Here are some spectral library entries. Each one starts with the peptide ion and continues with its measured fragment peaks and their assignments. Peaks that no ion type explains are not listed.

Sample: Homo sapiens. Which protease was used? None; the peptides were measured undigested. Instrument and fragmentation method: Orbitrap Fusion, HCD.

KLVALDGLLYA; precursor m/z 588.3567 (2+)
Mz: 84.081 rel: 26 id: immonium K-NH3
Mz: 86.096 rel: 38 id: immonium L/I
Mz: 136.076 rel: 100 id: immonium Y
Mz: 253.119 rel: 48 id: y2
Mz: 286.140 rel: 5 id: int LDG
Mz: 341.256 rel: 6 id: b3
Mz: 462.301 rel: 8 id: b9²⁺
Mz: 525.377 rel: 11 id: b5
Mz: 543.833 rel: 25 id: b10²⁺
Mz: 697.426 rel: 7 id: b7
Mz: 810.509 rel: 35 id: b8
Mz: 923.594 rel: 95 id: b9
P(correct): 99%